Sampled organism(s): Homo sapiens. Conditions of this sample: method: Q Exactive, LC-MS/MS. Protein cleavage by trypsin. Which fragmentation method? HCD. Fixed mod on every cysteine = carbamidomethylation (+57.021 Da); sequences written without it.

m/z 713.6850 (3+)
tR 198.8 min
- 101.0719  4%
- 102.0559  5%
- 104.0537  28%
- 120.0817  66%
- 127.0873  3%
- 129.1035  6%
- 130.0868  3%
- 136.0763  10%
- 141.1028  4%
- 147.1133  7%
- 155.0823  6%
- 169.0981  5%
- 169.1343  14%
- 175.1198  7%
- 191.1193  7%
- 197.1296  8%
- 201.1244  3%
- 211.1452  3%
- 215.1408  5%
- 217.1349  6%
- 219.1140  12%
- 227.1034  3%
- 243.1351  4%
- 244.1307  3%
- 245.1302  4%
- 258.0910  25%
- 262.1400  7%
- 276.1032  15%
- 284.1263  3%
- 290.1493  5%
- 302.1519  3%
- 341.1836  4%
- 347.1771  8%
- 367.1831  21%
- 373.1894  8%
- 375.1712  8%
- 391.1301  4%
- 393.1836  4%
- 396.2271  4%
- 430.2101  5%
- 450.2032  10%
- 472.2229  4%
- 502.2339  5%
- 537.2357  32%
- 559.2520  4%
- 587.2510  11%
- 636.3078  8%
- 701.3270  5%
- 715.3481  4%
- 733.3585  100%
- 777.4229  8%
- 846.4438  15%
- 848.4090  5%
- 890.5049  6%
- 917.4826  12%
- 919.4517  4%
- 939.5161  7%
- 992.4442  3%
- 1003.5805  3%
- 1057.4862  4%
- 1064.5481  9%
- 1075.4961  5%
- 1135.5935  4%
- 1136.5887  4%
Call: GSMVGPFQEAAFALPVSGMDK [firm]
Mods: none; Molecular formula: C95H147N23O29S2; Calculated monoisotopic mass: 2138.0176 Da; Precursor error: +7.3 ppm; Protein: Peptidyl-prolyl cis-trans isomerase NIMA-interacting 4 (PIN4, Q9Y237); Position in protein: 88-108; Taxon: Homo sapiens; Measured neutral mass: 2138.033 Da; Order not fixed by the main ion series: G1-M3, G5-A10
Assignments:
- 101.0719  4% <immonium Q>
- 102.0559  5% <immonium E>
- 104.0537  28% <immonium M>
- 120.0817  66% <immonium F>
- 127.0873  3% <internal GP-CO>
- 129.1035  6% <y1-H2O>
- 130.0868  3% <y1-NH3>
- 136.0763  10% <?>
- 141.1028  4% <?>
- 147.1133  7% <y1>
- 155.0823  6% <internal GP>
- 169.0981  5% <?>
- 169.1343  14% <internal PV-CO>
- 175.1198  7% <?>
- 191.1193  7% <internal AF-CO>
- 197.1296  8% <internal PV>
- 201.1244  3% <?>
- 211.1452  3% <internal LP>
- 215.1408  5% <?>
- 217.1349  6% <internal PF-CO>
- 219.1140  12% <internal AF>
- 227.1034  3% <?>
- 243.1351  4% <?>
- 244.1307  3% <y2-H2O>
- 245.1302  4% <internal PF>
- 258.0910  25% <b3-H2O>
- 262.1400  7% <y2>
- 276.1032  15% <b3>
- 284.1263  3% <?>
- 290.1493  5% <internal AAF>
- 302.1519  3% <internal GPF>
- 341.1836  4% <internal PVSG>
- 347.1771  8% <a4>
- 367.1831  21% <y7^2>
- 373.1894  8% <internal PFQ>
- 375.1712  8% <b4>
- 391.1301  4% <internal SGMD>
- 393.1836  4% <y3>
- 396.2271  4% <?>
- 430.2101  5% <internal GPFQ>
- 450.2032  10% <y4>
- 472.2229  4% <internal PVSGM>
- 502.2339  5% <internal PFQE>
- 537.2357  32% <y5>
- 559.2520  4% <?>
- 587.2510  11% <internal PVSGMD>
- 636.3078  8% <y6>
- 701.3270  5% <?>
- 715.3481  4% <y7-H2O>
- 733.3585  100% <y7>
- 777.4229  8% <?>
- 846.4438  15% <y8>
- 848.4090  5% <?>
- 890.5049  6% <?>
- 917.4826  12% <y9>
- 919.4517  4% <?>
- 939.5161  7% <?>
- 992.4442  3% <?>
- 1003.5805  3% <?>
- 1057.4862  4% <b11-H2O>
- 1064.5481  9% <y10>
- 1075.4961  5% <b11>
- 1135.5935  4% <y11>
- 1136.5887  4% <y11 iso1>